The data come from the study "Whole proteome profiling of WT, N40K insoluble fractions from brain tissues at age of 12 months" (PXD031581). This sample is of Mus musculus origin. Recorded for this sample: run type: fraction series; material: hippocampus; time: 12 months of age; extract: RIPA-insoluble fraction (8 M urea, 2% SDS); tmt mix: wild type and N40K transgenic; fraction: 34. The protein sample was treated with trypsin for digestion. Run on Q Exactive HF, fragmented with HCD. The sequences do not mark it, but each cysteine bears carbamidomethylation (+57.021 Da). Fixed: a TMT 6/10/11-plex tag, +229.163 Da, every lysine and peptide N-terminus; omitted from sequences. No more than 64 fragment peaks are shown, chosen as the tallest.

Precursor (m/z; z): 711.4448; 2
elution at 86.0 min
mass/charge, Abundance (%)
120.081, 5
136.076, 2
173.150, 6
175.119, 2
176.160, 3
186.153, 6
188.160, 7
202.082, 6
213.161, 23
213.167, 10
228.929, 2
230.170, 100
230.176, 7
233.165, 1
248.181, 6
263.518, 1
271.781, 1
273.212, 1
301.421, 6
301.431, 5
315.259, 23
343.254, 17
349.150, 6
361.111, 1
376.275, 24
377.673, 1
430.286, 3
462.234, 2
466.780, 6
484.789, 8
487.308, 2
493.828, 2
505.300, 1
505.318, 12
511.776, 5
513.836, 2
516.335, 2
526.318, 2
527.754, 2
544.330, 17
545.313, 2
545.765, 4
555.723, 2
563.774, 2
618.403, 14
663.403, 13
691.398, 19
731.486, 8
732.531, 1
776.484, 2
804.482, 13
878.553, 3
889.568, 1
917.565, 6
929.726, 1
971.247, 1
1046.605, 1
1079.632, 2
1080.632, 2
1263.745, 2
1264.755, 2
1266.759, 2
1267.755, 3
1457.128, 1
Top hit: ISNFLLEK
How sure: 99%
Other candidates: none close
Chemical formula: C61[13C]8H114N12[15N]2O17
Explained intensity: 67%
Bond coverage: 7 of 7
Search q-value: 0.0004
Labelled peaks:
y1 376.275
y2 505.318
y3 618.403
y4 731.486
y5 878.553
y7 1079.632
b1 343.254
b2 430.286
b3 544.330
b4 691.398
b5 804.482
b6 917.565
b7 1046.605
y2-H2O 487.308
b3-H2O 526.318
a1 315.259
a3 516.335
a4 663.403
a5 776.484
a6 889.568
int(SNF) 349.150
int(SNFL) 462.234
Imm-F 120.081
intact tag 230.170
y7 isotope 1080.632